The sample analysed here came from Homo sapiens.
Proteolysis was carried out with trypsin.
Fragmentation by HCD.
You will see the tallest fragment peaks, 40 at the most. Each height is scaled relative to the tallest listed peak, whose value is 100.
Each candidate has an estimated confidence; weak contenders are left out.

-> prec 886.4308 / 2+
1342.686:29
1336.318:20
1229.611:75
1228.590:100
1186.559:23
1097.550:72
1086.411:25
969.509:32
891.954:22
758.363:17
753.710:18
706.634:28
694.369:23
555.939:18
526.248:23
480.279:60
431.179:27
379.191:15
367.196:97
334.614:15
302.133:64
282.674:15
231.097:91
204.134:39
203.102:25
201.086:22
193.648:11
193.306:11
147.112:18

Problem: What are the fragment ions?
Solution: 147.11 (y1 +K), 204.13 (y2 +G), 367.20 (y3 +Y), 480.28 (y4 +I), 694.37 (y6 +DV), 969.51 (y8 +QF), 1097.55 (y9 +Q), 1228.59 (y10 +M), 231.10 (b2 +TE), 302.13 (b3 +A), 431.18 (b4 +E), 526.25 (b5-H2O), 203.10 (a2), 201.09 (int EA)

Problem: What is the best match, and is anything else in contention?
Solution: TEAELMQQFDVIYGK (confident, 99%)

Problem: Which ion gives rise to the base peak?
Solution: The ion y10 accounts for m/z 1228.590: the last 10 residues (MQQFDVIYGK), charge 1+.